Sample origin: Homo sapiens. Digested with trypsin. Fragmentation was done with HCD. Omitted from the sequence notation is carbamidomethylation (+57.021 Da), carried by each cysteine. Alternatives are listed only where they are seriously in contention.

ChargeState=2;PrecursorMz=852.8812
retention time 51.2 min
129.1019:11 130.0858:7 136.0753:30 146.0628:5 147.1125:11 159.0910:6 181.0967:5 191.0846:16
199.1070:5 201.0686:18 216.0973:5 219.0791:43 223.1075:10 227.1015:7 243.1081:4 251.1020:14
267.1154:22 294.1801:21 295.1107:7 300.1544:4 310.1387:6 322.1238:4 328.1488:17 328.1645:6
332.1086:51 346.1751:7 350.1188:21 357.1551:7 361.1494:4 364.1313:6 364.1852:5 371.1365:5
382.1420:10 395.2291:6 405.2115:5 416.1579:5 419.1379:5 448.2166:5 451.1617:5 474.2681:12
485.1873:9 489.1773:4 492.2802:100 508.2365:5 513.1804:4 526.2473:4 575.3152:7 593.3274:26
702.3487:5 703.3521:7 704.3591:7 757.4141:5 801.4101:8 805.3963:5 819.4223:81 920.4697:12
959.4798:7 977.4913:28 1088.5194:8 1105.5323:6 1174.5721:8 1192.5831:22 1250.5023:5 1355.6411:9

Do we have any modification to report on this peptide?
No modifications to list.

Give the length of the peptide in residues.
It contains 15 residues.

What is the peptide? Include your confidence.
MSMYSQGTPETPTFK
P(correct): 99%

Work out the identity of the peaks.
147.11 y1, 294.18 y2, 395.23 y3, 492.28 y4, 593.33 y5, 819.42 y7, 920.47 y8, 977.49 y9, 1192.58 y11, 1355.64 y12, 219.08 b2, 350.12 b3, 513.18 b4, 129.10 y1-H2O, 130.09 y1-NH3, 474.27 y4-H2O, 575.32 y5-H2O, 704.36 y6-H2O, 801.41 y7-H2O, 959.48 y9-H2O, 1088.52 y10-NH3, 1174.57 y11-H2O, 201.07 b2-H2O, 332.11 b3-H2O, 191.08 a2, 322.12 a3, 485.19 a4, 181.10 int. TP-H2O, 199.11 int. TP, 216.10 int. SQ, 223.11 int. YS-CO, 227.10 int. PE, 251.10 int. YS, 267.12 int. MY-CO, 295.11 int. MY, 300.15 int. TPT, 310.14 int. TPE-H2O, 328.15 int. TPE, 328.16 int. PTF-H2O, 346.18 int. PTF, 364.13 int. SMY-H2O, 382.14 int. SMY, 526.25 int. PETPT, 136.08 Y immonium

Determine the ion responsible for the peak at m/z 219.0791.
The annotation at m/z 219.0791 is b2, which stands for the first 2 residues (MS), charge 1+.